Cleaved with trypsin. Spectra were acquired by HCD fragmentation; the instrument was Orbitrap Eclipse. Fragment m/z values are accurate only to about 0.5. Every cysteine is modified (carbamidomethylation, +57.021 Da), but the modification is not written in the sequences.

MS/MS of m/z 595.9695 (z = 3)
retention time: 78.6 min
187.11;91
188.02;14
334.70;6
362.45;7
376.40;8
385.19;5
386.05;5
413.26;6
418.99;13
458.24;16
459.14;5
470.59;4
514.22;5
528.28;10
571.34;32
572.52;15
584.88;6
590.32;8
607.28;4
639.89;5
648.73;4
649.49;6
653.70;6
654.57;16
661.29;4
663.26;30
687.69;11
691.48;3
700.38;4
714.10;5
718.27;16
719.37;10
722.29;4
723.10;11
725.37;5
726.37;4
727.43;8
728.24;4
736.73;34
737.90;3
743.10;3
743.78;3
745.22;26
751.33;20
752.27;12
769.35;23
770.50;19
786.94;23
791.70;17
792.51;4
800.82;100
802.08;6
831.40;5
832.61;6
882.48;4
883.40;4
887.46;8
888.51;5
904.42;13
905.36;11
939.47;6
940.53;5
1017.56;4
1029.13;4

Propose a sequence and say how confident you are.
DRADLPTLGFTHFQPA, 0.99

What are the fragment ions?
  800.82 b14++
  187.11 y2+
  736.73 b13++
  571.34 b5+
  663.26 b12++
  769.35 b7+
  751.33 b7-H2O+
  458.24 b4+
  572.52 b5+ 13C
  904.42 y8+
  752.27 b7-H2O+ 13C
  590.32 precursor-H2O+++
  727.43 b13-H2O++
  939.47 b9+
  334.70 b6++
  459.14 b4+ 13C
  385.19 b7++
  882.48 b8+
  700.38 y6+
  1017.56 y9+
  722.29 y13++

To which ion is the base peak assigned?
mz=800.82; ion=b14++; description=the first 14 residues (DRADLPTLGFTHFQ), charge 2+

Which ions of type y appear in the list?
y2, y6, y8, y9 and y13.

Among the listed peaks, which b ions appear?
b4, b5, b6, b7, b8, b9, b12, b13 and b14.

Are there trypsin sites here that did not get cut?
No cut occurred after R2, so the count is 1.